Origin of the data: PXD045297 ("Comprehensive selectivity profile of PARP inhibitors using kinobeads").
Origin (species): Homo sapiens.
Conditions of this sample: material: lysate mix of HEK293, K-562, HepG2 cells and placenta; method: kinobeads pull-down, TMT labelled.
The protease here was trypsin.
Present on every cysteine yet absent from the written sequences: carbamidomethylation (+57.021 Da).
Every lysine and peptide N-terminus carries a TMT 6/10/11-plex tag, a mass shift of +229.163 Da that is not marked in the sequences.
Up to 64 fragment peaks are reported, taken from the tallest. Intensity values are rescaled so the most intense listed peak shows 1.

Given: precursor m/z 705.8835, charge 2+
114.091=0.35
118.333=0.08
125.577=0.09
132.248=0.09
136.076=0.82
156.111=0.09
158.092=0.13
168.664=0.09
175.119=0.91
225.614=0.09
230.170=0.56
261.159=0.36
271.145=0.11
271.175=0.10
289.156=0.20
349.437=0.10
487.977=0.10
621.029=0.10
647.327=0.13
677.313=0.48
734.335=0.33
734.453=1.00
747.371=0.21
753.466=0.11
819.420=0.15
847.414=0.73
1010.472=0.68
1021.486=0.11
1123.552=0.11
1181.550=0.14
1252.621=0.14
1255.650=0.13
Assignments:
136.076,Y immonium
158.092,y1-NH3
175.119,y1
230.170,tag ion
271.175,y2-NH3
677.313,b5
734.335,b6
734.453,y6
819.420,a7
847.414,b7
1010.472,b8
1123.552,b9
Likeliest peptide: GGMSDGLYLLR
Match confidence: almost certain
Calculated mass: 1409.7540 Da; Precursor error: -1.1 ppm; Protein match: Tyrosine-protein kinase SYK (SYK, P43405); Organism: Homo sapiens; Precursor neutral mass: 1409.752 Da; Order not fixed by the main ion series: G1-D5